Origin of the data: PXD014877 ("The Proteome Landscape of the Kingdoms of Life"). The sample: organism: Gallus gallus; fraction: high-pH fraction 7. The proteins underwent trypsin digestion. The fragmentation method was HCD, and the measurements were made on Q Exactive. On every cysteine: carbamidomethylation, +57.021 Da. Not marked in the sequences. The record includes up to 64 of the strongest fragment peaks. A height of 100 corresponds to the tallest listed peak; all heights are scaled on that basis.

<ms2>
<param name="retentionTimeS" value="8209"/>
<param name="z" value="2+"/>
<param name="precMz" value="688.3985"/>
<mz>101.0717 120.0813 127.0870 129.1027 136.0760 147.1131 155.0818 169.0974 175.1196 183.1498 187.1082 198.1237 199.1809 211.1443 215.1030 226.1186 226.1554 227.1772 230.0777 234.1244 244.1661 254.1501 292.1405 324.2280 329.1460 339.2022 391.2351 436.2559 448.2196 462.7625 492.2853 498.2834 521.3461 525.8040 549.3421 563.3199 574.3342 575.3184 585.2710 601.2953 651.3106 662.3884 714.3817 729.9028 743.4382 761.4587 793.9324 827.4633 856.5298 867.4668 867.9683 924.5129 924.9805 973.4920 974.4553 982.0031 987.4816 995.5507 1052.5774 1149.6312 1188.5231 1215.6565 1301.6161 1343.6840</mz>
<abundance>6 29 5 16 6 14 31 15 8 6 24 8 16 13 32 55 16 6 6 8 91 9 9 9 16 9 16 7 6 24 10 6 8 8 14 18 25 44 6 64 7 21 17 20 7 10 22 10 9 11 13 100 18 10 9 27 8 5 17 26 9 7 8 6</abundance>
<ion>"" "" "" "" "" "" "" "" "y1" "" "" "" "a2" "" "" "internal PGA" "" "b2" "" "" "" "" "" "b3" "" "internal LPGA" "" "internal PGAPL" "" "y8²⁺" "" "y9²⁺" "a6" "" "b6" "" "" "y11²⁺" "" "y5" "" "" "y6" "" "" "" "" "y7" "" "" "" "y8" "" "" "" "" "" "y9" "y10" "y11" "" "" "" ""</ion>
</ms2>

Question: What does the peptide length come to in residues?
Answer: 13 residues.

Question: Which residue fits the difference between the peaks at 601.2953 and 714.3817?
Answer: The interval measures 113.0864 and matches leucine or isoleucine (L/I), residue mass 113.0841.

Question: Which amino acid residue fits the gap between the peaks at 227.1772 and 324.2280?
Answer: The spacing comes out at 97.0508. That corresponds to proline (P), residue mass 97.0528.

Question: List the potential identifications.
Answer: LLPGAPLLPAEER
Chance of being right: 99%

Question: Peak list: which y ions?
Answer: y1, y5, y6, y7, y8, y9, y10 and y11.

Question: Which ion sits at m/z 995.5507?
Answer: m/z 995.5507 is due to y9, that is, the last 9 residues (APLLPAEER), charge 1+.